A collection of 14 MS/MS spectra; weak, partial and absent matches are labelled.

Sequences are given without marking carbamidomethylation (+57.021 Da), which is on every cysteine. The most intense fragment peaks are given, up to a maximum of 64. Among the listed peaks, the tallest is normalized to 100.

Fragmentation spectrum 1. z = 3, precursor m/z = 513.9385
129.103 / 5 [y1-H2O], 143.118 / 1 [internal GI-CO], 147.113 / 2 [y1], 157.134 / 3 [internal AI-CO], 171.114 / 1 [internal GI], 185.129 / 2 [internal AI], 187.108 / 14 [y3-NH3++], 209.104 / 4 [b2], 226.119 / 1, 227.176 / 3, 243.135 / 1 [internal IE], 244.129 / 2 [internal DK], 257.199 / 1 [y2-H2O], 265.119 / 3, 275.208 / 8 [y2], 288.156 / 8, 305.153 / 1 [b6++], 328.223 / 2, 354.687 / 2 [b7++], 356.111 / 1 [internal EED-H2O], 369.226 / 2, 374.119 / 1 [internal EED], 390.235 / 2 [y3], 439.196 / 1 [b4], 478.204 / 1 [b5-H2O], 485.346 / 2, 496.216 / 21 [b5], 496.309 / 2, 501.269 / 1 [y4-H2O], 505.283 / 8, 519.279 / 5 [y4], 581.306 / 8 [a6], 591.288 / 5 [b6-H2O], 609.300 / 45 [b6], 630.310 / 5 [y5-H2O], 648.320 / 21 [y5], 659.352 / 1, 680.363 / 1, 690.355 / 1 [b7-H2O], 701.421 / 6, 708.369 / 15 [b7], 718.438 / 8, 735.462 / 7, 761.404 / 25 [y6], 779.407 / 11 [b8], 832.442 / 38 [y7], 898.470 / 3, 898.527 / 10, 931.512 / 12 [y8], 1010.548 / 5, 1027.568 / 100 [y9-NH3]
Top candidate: HATEGIVAIEEDKK
ID confidence: 99%
Mods: none | Cleavages seen: 11 of 13 | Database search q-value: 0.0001

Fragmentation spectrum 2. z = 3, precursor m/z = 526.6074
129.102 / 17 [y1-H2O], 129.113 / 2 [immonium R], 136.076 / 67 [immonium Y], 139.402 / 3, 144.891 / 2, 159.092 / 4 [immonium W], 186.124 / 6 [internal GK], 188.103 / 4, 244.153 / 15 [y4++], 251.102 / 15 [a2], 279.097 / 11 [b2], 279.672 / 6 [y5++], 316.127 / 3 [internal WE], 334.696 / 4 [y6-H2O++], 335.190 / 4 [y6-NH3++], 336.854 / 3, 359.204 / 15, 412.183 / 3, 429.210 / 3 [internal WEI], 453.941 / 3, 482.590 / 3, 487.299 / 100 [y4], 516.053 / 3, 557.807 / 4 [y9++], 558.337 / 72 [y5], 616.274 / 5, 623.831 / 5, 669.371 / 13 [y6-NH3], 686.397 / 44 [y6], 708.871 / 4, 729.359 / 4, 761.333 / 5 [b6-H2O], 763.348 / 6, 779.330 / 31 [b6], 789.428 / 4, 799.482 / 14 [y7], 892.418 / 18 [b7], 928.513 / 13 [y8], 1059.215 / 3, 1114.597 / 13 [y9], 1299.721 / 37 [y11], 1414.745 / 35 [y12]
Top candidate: YDGKWEIQAPSRK
ID confidence: 99%
Mods: none | Cleavages seen: 8 of 12 | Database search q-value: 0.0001 | Source protein: Calnexin (LOC113508548, A0A7E5X4Y7) | Species: Trichoplusia ni

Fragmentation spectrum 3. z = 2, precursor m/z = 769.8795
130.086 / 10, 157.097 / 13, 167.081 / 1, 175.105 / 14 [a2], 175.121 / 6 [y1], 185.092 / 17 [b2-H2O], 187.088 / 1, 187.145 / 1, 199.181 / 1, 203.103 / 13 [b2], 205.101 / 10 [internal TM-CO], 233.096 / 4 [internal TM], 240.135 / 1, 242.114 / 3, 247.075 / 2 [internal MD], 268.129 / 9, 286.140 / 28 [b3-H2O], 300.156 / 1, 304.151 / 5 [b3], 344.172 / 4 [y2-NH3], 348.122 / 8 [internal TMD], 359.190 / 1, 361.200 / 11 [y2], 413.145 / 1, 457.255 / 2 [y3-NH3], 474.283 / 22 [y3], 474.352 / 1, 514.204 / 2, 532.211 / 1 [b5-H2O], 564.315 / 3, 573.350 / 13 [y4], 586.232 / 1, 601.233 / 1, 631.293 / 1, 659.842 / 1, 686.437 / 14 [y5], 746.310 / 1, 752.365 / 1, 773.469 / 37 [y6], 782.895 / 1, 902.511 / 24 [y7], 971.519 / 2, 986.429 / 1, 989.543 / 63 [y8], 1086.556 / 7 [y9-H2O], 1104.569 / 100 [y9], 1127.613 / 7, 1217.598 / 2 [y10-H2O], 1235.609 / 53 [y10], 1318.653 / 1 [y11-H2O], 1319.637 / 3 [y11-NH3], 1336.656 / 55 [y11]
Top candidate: TTTMDSESLVLWR
ID confidence: 99%
Mods: none | Cleavages seen: 11 of 12 | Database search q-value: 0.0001 | Source protein: Vacuole membrane protein 1 (LOC113494234, A0A7E5VJ29) | Species: Trichoplusia ni

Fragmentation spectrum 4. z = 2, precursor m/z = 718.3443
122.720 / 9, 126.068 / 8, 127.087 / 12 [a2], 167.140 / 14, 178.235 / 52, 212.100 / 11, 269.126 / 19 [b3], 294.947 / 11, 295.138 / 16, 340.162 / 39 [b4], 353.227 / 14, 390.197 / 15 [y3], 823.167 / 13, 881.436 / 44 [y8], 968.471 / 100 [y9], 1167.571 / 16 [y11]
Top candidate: GPNAQSSASFVDQK
ID confidence: 90%
Mods: none | Cleavages seen: 5 of 13 | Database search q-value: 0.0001 | Source protein: Protein yellow (LOC113498622, A0A7E5W1J7) | Species: Trichoplusia ni

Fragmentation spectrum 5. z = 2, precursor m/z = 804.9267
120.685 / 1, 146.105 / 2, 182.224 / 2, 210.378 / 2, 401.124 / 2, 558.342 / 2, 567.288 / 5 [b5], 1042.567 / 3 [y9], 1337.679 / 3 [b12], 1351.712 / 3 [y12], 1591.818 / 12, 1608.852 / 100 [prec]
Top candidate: RTPPDQLATQTQPR
ID confidence: 60%
Lower-ranked matches: anything else [40%]

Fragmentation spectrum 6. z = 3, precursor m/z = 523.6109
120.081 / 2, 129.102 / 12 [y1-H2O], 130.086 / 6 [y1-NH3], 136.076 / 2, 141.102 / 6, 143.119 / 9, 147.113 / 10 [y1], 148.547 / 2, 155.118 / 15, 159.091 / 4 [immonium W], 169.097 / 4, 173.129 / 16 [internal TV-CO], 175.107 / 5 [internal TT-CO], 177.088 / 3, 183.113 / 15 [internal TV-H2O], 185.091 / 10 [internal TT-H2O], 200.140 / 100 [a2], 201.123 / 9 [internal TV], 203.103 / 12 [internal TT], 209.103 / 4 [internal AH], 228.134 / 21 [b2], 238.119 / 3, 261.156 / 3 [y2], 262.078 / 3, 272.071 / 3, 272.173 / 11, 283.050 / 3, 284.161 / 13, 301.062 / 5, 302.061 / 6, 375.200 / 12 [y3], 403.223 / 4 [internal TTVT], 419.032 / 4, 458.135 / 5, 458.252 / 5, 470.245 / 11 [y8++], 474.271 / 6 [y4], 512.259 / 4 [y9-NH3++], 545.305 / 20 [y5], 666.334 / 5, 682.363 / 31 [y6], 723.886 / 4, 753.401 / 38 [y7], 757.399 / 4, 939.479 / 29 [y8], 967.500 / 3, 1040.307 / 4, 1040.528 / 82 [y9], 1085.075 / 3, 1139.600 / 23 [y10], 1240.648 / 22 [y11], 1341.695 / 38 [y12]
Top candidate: NLTTVTWAHAVNNK
ID confidence: 99%
Mods: none | Cleavages seen: 12 of 13 | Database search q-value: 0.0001 | Source protein: Protein FAM151B isoform X1 (LOC113497457, A0A7E5VWZ6) | Species: Trichoplusia ni

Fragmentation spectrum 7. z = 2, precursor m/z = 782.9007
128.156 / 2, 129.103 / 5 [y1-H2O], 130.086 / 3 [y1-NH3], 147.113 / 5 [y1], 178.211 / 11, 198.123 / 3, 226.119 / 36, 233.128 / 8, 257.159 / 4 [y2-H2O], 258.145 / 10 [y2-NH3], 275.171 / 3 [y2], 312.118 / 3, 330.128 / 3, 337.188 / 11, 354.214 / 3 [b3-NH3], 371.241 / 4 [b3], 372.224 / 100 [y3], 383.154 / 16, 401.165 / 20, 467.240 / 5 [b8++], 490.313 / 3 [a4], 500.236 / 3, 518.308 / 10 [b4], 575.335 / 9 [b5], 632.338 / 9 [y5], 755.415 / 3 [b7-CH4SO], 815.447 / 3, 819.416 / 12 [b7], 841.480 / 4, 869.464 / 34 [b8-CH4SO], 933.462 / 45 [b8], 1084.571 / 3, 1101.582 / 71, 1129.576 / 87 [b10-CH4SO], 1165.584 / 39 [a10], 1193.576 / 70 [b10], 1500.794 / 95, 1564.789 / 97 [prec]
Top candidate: RTLFGPM[Oxidation]NPYPQK
ID confidence: 99%
Mods: oxidation on M7 | Cleavages seen: 8 of 12 | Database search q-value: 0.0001

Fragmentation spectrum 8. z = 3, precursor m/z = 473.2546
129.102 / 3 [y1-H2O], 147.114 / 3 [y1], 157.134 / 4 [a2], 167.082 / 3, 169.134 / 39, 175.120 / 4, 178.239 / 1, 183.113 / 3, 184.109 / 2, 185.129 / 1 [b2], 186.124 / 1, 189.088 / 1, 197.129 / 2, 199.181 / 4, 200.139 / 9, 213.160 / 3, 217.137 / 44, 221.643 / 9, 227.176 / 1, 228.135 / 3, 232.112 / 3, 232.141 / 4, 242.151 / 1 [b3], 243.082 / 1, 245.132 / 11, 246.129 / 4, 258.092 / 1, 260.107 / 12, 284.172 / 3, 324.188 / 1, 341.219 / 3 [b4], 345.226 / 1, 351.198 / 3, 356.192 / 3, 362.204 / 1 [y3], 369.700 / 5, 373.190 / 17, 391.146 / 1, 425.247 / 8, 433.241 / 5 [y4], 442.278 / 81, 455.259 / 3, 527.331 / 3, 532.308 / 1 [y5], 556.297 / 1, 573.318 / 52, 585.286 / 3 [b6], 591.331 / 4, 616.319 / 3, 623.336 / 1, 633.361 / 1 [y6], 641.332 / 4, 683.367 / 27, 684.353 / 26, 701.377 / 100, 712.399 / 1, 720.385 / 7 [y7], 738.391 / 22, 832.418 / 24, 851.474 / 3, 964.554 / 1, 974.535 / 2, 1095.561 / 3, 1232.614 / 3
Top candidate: LAGVEDISTVASQK
ID confidence: 90%
Mods: none | Cleavages seen: 10 of 13 | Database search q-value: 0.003 | Source protein: DNA repair protein RAD50 (LOC113498435, A0A7E5W0S4) | Species: Trichoplusia ni

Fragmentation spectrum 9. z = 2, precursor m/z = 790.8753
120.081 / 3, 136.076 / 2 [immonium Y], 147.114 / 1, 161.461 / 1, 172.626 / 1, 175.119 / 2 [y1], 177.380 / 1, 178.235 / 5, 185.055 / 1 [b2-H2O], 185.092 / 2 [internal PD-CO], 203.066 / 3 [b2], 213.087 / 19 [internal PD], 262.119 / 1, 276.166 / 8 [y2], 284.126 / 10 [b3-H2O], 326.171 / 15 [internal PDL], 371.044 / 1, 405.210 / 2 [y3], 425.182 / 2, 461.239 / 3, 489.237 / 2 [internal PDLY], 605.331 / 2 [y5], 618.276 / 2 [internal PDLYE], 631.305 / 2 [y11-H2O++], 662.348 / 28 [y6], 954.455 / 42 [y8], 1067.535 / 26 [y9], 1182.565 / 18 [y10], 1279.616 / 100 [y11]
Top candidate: DSVPDLYEGTVETR
ID confidence: 99%
Mods: none | Cleavages seen: 10 of 13 | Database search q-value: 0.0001 | Source protein: TELO2-interacting protein 1 homolog isoform X1 (LOC113496337, A0A7E5VSI8) | Species: Trichoplusia ni

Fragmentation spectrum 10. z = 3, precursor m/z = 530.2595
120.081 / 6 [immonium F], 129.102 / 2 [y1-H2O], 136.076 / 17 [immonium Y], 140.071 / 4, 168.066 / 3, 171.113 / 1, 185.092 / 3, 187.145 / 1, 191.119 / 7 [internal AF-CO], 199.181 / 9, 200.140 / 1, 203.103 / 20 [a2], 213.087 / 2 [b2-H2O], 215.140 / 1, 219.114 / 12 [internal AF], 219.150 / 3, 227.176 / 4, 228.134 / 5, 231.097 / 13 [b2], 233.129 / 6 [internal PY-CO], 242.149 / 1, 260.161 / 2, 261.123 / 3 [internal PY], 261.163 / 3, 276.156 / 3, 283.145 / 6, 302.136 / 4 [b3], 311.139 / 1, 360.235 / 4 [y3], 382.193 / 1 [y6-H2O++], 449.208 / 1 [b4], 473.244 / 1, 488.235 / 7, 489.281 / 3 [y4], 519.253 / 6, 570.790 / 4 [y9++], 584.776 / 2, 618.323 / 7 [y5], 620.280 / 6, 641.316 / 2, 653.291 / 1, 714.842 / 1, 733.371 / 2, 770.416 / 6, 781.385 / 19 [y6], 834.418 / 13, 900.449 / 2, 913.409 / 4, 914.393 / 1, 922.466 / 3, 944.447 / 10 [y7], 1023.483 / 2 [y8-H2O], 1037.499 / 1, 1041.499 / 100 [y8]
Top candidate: TEAFVPYYEEGRK
ID confidence: 99%
Mods: none | Cleavages seen: 9 of 12 | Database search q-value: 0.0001 | Source protein: Endoribonuclease Dcr-1-like (LOC113508936, A0A7E5X5P0) | Species: Trichoplusia ni

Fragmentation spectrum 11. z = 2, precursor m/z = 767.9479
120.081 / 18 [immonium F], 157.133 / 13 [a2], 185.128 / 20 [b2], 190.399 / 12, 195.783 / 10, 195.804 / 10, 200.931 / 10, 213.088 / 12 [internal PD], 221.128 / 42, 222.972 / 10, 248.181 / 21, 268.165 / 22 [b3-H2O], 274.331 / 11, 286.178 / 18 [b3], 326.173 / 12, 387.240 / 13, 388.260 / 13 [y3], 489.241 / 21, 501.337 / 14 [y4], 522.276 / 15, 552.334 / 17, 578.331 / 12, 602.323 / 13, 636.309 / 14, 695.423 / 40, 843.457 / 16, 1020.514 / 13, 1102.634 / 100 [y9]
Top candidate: LATFPDYLLIQLK
ID confidence: 90%
Mods: none | Cleavages seen: 5 of 12 | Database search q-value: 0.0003 | Source protein: Ubiquitin carboxyl-terminal hydrolase (LOC113501723, A0A7E5WEZ2) | Species: Trichoplusia ni

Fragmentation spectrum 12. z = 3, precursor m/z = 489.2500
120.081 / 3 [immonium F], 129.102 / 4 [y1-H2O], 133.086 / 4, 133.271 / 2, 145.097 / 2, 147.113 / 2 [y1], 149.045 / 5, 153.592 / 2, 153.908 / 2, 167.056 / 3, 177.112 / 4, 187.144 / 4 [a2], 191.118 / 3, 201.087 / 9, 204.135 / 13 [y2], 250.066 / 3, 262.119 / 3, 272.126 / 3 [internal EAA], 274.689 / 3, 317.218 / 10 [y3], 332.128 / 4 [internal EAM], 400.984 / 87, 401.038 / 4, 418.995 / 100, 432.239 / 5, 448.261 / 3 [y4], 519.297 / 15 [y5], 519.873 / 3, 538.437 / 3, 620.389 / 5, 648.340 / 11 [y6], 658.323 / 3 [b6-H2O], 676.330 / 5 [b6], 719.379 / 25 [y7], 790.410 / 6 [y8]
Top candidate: ITAFNEAAEAMLGK
ID confidence: 99%
Mods: none | Cleavages seen: 8 of 13 | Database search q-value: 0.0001

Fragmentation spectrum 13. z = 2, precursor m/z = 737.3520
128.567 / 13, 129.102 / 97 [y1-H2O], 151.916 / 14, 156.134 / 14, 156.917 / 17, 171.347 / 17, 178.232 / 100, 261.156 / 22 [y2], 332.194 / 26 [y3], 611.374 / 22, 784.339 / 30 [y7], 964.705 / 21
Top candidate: KTGGAAGFSYSDANK
ID confidence: 60%
Lower-ranked matches: anything else [40%]

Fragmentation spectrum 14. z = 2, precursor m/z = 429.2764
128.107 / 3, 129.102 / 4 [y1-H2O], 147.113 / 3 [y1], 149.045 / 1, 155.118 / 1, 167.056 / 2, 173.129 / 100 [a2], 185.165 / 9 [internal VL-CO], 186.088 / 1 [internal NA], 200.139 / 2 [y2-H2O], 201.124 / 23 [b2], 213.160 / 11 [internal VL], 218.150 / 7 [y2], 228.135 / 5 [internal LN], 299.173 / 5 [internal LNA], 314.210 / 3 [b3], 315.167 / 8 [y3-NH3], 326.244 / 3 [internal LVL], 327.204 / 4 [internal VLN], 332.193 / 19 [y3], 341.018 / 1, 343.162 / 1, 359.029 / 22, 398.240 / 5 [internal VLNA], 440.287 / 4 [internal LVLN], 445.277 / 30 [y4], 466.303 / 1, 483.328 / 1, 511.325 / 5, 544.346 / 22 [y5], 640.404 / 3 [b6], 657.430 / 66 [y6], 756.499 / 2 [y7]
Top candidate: TVLVLNAK
ID confidence: 99%
Mods: none | Cleavages seen: 7 of 7 | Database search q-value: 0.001 | Source protein: Pyrimidodiazepine synthase-like (LOC113501099, A0A7E5WB72) | Species: Trichoplusia ni

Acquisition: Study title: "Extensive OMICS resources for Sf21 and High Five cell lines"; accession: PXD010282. Organisms in this study: Spodoptera frugiperda and Trichoplusia ni. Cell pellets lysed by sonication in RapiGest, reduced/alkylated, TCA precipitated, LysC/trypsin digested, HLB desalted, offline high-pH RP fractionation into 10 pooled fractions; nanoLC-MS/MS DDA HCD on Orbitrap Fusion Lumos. Enzyme used for proteolysis: trypsin. Fragment m/z values are singly charged equivalents where a charge could be assigned, and as recorded otherwise.